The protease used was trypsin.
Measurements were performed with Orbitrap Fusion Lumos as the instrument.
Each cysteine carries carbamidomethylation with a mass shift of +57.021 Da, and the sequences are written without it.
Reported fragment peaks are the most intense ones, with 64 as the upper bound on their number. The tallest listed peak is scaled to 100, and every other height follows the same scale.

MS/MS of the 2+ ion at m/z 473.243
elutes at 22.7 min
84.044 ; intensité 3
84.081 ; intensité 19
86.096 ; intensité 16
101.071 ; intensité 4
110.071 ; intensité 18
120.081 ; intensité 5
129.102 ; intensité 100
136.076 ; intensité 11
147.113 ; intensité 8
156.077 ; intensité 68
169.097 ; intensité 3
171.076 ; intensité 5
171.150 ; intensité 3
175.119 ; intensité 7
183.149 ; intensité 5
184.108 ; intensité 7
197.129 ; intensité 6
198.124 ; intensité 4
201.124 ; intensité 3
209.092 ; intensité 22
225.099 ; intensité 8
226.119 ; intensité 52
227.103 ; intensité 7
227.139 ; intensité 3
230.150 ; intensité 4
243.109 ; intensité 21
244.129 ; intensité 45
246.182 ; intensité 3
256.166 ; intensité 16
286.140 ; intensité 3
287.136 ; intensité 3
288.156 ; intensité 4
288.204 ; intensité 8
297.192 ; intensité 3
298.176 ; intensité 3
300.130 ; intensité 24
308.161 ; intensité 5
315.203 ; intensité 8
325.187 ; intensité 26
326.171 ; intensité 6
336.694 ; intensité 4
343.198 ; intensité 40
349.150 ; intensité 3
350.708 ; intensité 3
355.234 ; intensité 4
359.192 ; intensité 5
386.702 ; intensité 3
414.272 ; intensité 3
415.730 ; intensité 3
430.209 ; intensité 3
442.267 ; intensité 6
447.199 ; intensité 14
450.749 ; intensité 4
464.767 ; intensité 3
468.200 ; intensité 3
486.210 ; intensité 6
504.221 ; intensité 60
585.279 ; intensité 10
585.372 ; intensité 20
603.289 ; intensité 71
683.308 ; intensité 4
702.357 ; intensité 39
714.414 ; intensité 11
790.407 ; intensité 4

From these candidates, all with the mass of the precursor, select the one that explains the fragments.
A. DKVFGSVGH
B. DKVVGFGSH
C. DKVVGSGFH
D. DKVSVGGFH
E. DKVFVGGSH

Candidate B: DKVVGFGSH. Per candidate, the matched b and y ions number 7 for A, 12 for B, 10 for C, 7 for D and 9 for E.

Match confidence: 0.99
Peak assignments:
* 603.289 = y6
* 156.077 = y1
* 504.221 = y5
* 226.119 = b2-18
* 244.129 = b2
* 343.198 = b3
* 702.357 = y7
* 325.187 = b3-18
* 300.130 = y3
* 243.109 = y2
* 84.081 = immonium K-17
* 110.071 = immonium H
* 256.166 = int VVG
* 447.199 = y4
* 585.279 = y6-18
* 225.099 = y2-18
* 315.203 = a3
* 227.103 = b2-17
* 486.210 = y5-18
* 442.267 = b4
* 326.171 = b3-17
* 120.081 = immonium F
* 790.407 = b8
* 415.730 = y8(2+)
* 386.702 = b8-18(2+)
* 414.272 = a4
* 349.150 = int GFGS